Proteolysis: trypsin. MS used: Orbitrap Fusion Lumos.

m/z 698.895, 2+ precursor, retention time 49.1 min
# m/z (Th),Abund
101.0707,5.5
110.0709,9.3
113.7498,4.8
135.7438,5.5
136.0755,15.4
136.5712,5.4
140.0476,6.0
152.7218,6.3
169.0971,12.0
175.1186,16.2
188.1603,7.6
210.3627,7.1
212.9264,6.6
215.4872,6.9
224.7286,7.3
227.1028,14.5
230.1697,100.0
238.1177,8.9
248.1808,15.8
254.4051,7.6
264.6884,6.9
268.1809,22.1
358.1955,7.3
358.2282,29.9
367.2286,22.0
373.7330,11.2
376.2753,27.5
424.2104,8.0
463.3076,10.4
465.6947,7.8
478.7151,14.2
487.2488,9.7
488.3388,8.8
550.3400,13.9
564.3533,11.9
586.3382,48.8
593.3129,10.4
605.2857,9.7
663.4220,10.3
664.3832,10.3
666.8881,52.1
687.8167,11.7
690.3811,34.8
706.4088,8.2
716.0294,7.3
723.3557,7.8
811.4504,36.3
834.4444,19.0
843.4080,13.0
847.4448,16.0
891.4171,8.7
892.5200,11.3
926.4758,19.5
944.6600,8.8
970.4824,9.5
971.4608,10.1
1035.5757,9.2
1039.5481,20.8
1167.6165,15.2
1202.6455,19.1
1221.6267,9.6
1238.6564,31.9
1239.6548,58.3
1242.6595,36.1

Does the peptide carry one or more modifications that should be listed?
Yes, namely a TMT 6/10/11-plex tag on the N-terminus and a TMT 6/10/11-plex tag on K8.

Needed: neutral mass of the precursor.
Take the m/z, subtract 1.00728, multiply what remains by 2, and you get 1395.775 Da.

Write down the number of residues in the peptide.
Residues: 8.

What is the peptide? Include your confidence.
(tmt)-QLDFNSSK(tmt)
Match probability: 99%

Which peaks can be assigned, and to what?
imm. Q = 101.0707, cleaved tag = 230.1697, b1 = 358.2282, y1 = 376.2753, y2 = 463.3076, y3 = 550.3400, b3 = 586.3382, y4 = 664.3832, precursor-NH3^2 = 690.3811, y5 = 811.4504, b5 = 847.4448, y6 = 926.4758